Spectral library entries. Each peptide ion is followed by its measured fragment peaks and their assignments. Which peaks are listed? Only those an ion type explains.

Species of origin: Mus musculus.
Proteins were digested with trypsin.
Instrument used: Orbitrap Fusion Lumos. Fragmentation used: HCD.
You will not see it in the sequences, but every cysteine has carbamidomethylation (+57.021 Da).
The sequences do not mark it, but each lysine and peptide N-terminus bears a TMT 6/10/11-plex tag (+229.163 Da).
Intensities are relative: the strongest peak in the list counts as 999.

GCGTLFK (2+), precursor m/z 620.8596
230.170 999 cleaved tag
259.197 66 a1
287.192 146 b1
376.276 531 y1
419.227 136 a2
447.222 158 b2
476.249 43 a3
504.243 87 b3
523.344 434 y2
577.297 207 a4
587.281 44 b4-H2O
605.291 499 b4
611.854 97 parent-H2O 2+
636.428 239 y3
690.381 228 a5
700.365 62 b5-H2O
718.375 607 b5
737.475 101 y4
794.496 230 y5
837.448 169 a6
865.443 371 b6
954.527 177 y6
Assignment confidence: 0.99

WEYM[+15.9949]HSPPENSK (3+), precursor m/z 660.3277
136.076 96 immonium Y
199.108 104 internal PE-CO
225.098 67 internal HS
227.102 115 internal PE
230.170 374 cleaved tag
376.276 254 y1
388.255 58 a1
393.714 47 y5-NH3 2+
402.227 290 y5 2+
416.250 131 b1
450.754 681 y6 2+
463.308 228 y2
496.729 53 b5 2+
497.232 64 b5 2+ isotope
517.298 71 a2
540.245 64 b6 2+
545.293 548 b2
560.325 48 y3-NH3
577.351 517 y3
680.361 263 a3
688.383 72 y4-H2O
706.394 376 y4
708.356 789 b3
791.393 628 b4-CH4SO
803.447 999 y5
855.392 504 b4
900.500 602 y6
928.453 178 b5-CH4SO
964.456 48 a5
992.451 91 b5
1015.484 122 b6-CH4SO
Assignment confidence: 0.99